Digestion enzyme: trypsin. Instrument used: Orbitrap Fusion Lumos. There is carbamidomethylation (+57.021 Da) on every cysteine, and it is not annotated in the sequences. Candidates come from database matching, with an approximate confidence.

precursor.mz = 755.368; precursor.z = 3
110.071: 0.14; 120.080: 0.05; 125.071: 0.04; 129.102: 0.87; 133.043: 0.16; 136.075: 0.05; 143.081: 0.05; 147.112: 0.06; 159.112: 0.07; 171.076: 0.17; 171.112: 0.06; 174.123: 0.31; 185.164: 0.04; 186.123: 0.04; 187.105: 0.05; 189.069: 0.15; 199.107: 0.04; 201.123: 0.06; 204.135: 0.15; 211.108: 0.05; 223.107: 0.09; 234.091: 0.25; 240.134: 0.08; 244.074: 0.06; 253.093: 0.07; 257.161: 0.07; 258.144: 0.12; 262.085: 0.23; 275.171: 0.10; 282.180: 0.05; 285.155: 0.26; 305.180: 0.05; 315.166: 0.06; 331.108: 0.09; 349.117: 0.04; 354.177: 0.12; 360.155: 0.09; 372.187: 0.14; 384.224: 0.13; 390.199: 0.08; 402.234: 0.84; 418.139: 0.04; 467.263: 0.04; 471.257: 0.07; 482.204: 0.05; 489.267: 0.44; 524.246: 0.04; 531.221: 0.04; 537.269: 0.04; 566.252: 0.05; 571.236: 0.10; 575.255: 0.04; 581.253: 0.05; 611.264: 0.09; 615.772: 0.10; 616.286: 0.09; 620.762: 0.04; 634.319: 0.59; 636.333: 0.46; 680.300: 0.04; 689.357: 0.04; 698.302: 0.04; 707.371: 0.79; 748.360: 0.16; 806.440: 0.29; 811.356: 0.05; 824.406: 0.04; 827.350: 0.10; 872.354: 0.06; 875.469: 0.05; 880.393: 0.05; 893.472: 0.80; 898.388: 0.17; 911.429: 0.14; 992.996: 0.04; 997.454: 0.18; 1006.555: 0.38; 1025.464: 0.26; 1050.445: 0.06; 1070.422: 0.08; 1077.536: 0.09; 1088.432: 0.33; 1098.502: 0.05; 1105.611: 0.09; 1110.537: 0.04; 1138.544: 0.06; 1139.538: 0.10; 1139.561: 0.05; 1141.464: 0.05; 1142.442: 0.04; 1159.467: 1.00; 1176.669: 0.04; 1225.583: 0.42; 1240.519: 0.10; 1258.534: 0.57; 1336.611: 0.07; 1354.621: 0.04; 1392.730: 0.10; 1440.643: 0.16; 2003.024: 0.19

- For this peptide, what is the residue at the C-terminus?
  K (lysine).

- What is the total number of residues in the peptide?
  Residue count: 22.

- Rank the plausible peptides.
  CTSSLEGHSEAVISVAFSPTGK - very high

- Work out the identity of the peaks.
  1159.47 b11, 129.10 y1-H2O, 402.23 y4, 893.47 y9, 707.37 y7, 1258.53 b12, 636.33 y6, 489.27 y5, 1006.56 y10, 1088.43 b10, 806.44 y8, 234.09 a2, 262.09 b2, 1440.64 b14-H2O, 133.04 a1, 204.14 y2, 110.07 immonium H, 384.22 y4-H2O, 258.14 int(SVA), 571.24 b11-H2O^2+, 1240.52 b12-H2O, 1392.73 y14, 331.11 b3-H2O, 1070.42 b10-H2O, 240.13 int(SVA-H2O), 471.26 y5-H2O, 872.35 b8, 171.11 int(AV), 244.07 b2-H2O, 147.11 y1, 201.12 int(SL), 305.18 y3, 1141.46 b11-H2O, 875.47 y9-H2O, 120.08 immonium F, 187.11 y2-NH3, 1176.67 y12, 993.00 y20-H2O^2+, 418.14 b4-H2O, 199.11 int(PT), 186.12 y2-H2O, 349.12 b3, 531.22 b5-H2O, 620.76 b12-H2O^2+, 689.36 y7-H2O

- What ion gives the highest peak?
  m/z 1159.467 is assigned as b11, that is, the first 11 residues (CTSSLEGHSEA), charge 1+.

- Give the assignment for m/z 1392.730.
  The annotation at m/z 1392.730 is y14, which stands for the last 14 residues (SEAVISVAFSPTGK), charge 1+.

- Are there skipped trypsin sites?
  None.

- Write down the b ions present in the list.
  b2, b3, b8, b10, b11 and b12.